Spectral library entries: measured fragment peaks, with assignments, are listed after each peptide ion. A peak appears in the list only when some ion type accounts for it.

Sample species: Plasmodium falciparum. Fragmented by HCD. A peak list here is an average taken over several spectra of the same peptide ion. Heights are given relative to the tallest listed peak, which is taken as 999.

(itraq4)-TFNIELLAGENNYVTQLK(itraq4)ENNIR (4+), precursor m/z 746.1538
136.08	999 [imm(Y)]
145.11	301 [tag ion]
175.12	274 [y1]
402.25	123 [y3]
507.27	575 [b3]
516.29	112 [y4]
592.36	130 [a4]
620.36	407 [b4]
630.37	191 [y9(2+)]
645.34	106 [y5]
679.90	145 [y10(2+)]
749.40	777 [b5]
862.49	264 [b6]
917.54	90 [y6]
1259.73	110 [y9]
Est. probability: 99%

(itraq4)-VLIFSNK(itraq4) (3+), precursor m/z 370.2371
145.11	351 [tag ion]
202.08	22 [int SN]
216.18	183 [a1]
238.14	27 [y3-NH3(2+)]
244.18	425 [b1]
291.21	552 [y1]
329.27	47 [a2]
357.26	999 [b2]
388.23	256 [y2-NH3]
405.26	470 [y2]
442.35	223 [a3]
470.35	812 [b3]
474.28	77 [y3-H2O]
475.26	94 [y3-NH3]
492.29	681 [y3]
639.36	84 [y4]
Est. probability: 99%

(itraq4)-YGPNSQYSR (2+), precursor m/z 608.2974
136.08	56 [imm(Y)]
145.11	254 [tag ion]
158.09	68 [y1-NH3]
175.12	63 [y1]
308.17	45 [b1]
408.19	44 [y3-NH3]
425.21	53 [y3]
553.27	85 [y4]
576.29	169 [b4]
599.29	156 [parent-H2O(2+)]
599.79	241 [parent-NH3(2+)]
635.33	44 [a5]
640.30	175 [y5]
663.32	60 [b5]
754.35	73 [y6]
773.37	61 [b6-H2O]
791.38	116 [b6]
851.40	316 [y7]
890.41	52 [y8-H2O]
891.40	98 [y8-NH3]
908.42	999 [y8]
954.45	40 [b7]
Est. probability: 99%

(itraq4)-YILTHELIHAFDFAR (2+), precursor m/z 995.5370
110.07	999 [imm(H)]
136.08	257 [imm(Y)]
145.11	677 [tag ion]
175.12	560 [y1]
197.13	141 [int LT-H2O]
215.14	250 [int LT]
243.13	136 [int EL]
251.15	153 [int IH]
308.17	658 [b1]
393.22	552 [y3]
394.22	203 [y3 M+1]
421.26	556 [b2]
508.25	216 [y4]
534.34	484 [b3]
617.38	368 [b4-H2O]
635.39	188 [b4]
726.36	171 [y6]
799.42	269 [b12(2+)]
863.41	355 [y7]
901.49	236 [b6]
976.50	239 [y8]
1014.57	221 [b7]
1089.58	414 [y9]
1218.63	252 [y10]
1355.69	475 [y11]
1356.71	133 [y11 M+1]
1569.82	169 [y13]
Est. probability: 99%